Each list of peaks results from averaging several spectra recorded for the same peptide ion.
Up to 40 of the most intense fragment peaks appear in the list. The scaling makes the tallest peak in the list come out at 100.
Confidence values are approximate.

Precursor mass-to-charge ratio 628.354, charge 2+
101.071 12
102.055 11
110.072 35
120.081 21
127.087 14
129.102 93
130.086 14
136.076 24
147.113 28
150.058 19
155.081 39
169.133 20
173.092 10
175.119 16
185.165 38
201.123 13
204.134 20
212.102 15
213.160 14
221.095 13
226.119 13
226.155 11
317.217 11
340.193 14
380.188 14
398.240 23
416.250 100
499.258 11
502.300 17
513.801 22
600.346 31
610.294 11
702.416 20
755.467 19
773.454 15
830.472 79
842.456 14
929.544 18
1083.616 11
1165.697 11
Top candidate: ATGPVGATVGQIGK [99%]
Cleavages seen: 10 of 13
Stretches of unproven order: A1-T2, T8-V9, G10-Q11
Ions assigned: 101.071 = Imm-Q | 129.102 = y1-H2O | 130.086 = y1-NH3 | 147.113 = y1 | 155.081 = b2-H2O | 173.092 = b2 | 204.134 = y2 | 212.102 = b3-H2O | 317.217 = y3 | 398.240 = VGQI internal | 502.300 = y5 | 513.801 = y11++ | 702.416 = y7 | 773.454 = y8 | 830.472 = y9 | 929.544 = y10 | 1083.616 = y12

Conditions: Species: Escherichia coli. Fragment ions were generated by HCD.